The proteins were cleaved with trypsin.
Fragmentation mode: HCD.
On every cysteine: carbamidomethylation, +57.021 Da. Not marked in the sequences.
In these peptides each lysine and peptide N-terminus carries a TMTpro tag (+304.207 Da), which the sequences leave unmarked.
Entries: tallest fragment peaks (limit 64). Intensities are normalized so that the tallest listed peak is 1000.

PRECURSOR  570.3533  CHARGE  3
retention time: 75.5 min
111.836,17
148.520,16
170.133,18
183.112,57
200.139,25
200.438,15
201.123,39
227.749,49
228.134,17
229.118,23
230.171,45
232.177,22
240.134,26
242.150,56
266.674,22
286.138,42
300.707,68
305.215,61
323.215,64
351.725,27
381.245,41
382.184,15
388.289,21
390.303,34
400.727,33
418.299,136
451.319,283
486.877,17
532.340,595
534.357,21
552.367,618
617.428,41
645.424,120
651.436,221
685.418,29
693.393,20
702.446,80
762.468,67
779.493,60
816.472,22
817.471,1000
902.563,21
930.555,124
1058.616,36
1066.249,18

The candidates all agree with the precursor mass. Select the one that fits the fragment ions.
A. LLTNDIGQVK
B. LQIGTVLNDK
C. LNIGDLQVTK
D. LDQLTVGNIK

It's C: LNIGDLQVTK.

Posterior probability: 99%
Interpreted peaks:
mz,ion
183.112,internal VT-H2O
200.139,internal NI-CO
201.123,internal VT
228.134,internal NI
229.118,internal DL
242.150,internal LQ
286.138,internal IGD
305.215,intact tag
381.245,y4-H2O++
390.303,a1
418.299,b1
451.319,y1
532.340,b2
534.357,y2-H2O
552.367,y2
617.428,a3
645.424,b3
651.436,y3
685.418,b4-NH3
702.446,b4
762.468,y4-NH3
779.493,y4
817.471,b5
902.563,a6
930.555,b6
1058.616,b7